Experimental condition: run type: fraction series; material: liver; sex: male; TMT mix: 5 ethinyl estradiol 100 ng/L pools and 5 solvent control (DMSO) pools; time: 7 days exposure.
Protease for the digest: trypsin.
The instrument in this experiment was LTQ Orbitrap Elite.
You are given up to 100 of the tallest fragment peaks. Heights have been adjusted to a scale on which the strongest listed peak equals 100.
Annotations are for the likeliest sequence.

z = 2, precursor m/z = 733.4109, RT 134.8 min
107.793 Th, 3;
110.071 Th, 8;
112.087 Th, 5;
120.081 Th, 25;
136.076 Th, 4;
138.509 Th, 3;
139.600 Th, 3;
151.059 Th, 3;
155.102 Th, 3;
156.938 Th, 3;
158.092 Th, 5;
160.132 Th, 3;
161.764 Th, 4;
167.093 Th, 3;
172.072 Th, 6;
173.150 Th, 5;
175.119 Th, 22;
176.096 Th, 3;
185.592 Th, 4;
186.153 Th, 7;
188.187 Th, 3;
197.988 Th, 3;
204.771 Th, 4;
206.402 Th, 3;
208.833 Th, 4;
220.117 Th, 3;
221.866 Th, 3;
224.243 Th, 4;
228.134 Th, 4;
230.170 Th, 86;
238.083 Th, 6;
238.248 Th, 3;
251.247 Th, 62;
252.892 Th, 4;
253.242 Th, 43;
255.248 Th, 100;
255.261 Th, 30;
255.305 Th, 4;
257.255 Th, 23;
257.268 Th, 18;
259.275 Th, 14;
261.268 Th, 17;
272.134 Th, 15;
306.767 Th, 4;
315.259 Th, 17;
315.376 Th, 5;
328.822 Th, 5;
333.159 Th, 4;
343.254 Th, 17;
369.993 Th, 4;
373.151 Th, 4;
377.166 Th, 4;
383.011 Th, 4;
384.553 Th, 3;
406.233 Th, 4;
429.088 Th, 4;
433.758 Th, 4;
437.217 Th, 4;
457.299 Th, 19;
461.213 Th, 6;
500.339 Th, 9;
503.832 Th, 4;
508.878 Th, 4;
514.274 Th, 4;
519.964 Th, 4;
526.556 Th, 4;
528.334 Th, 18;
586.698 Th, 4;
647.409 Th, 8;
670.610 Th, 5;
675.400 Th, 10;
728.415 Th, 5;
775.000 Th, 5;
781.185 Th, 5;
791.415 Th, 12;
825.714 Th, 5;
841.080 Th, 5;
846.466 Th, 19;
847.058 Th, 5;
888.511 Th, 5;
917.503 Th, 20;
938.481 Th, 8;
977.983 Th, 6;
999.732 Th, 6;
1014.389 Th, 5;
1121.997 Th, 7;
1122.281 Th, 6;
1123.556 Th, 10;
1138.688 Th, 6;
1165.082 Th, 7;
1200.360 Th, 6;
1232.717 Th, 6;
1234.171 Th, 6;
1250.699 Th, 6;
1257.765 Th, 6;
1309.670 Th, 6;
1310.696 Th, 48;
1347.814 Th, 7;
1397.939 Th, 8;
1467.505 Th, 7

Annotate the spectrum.
175.119 = y1 +R, 791.415 = y7, 938.481 = y8 +F, 1123.556 = y10 +NA, 343.254 = b1 +[+229.1629]-L, 457.299 = b2 +N, 528.334 = b3 +A, 675.400 = b4 +F, 846.466 = b6 +GN, 917.503 = b7 +A, 158.092 = y1-NH3, 272.134 = y2-NH3, 315.259 = a1, 500.339 = a3, 647.409 = a4, 112.087 = imm. R-NH3, 120.081 = imm. F, 230.170 = tag ion

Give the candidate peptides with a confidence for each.
[+229.1629]-LNAFGNAFLNR [secure, 99%]